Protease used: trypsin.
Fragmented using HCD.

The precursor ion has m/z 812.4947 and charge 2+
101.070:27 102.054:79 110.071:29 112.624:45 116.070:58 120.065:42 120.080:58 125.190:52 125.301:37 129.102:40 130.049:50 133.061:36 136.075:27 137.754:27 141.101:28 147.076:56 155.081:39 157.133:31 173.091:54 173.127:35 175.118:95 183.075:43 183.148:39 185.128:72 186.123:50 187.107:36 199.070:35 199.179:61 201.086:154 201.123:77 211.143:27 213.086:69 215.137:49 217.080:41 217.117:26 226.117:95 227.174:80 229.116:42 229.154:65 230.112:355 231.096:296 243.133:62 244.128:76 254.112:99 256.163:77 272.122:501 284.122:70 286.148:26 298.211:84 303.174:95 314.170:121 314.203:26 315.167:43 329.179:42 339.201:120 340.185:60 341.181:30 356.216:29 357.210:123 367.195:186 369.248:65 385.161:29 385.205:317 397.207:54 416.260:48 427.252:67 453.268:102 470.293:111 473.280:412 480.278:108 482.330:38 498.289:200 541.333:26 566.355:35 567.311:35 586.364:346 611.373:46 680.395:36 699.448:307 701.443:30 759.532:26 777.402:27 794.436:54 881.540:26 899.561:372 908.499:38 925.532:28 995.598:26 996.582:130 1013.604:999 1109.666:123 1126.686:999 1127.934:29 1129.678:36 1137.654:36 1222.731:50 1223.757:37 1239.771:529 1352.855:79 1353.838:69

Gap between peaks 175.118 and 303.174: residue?
The difference is 128.056, which corresponds to glutamine (Q), residue mass 128.059.

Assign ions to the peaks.
175.12 -> y1 +R; 303.17 -> y2 +Q; 416.26 -> y3 +L; 473.28 -> y4 +G; 586.36 -> y5 +L; 699.45 -> y6 +I; 899.56 -> y8 +SL; 1013.60 -> y9 +N; 1126.69 -> y10 +L; 1239.77 -> y11 +L; 1352.86 -> y12 +L; 201.09 -> b2 +EA; 272.12 -> b3 +A; 385.21 -> b4 +L; 498.29 -> b5 +L; 611.37 -> b6 +L; 925.53 -> b9 +NSL; 286.15 -> y2-17; 995.60 -> y9-18; 996.58 -> y9-17; 1109.67 -> y10-17; 183.08 -> b2-18; 254.11 -> b3-18; 367.20 -> b4-18; 480.28 -> b5-18; 794.44 -> b8-18; 908.50 -> b9-17; 102.05 -> a1; 173.09 -> a2; 244.13 -> a3; 357.21 -> a4; 470.29 -> a5; 157.13 -> int AL-28; 173.13 -> int SL-28; 185.13 -> int AL; 199.18 -> int LL-28; 201.12 -> int SL; 227.17 -> int LL; 256.16 -> int AAL; 298.21 -> int ALL; 314.20 -> int SLI; 315.17 -> int LNS; 369.25 -> int AALL; 101.07 -> imm(Q)

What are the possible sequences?
EAALLLNSLILGLQR, confident, 99%

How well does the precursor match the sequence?
Calculated m/z: 812.4932; error: +1.8 ppm.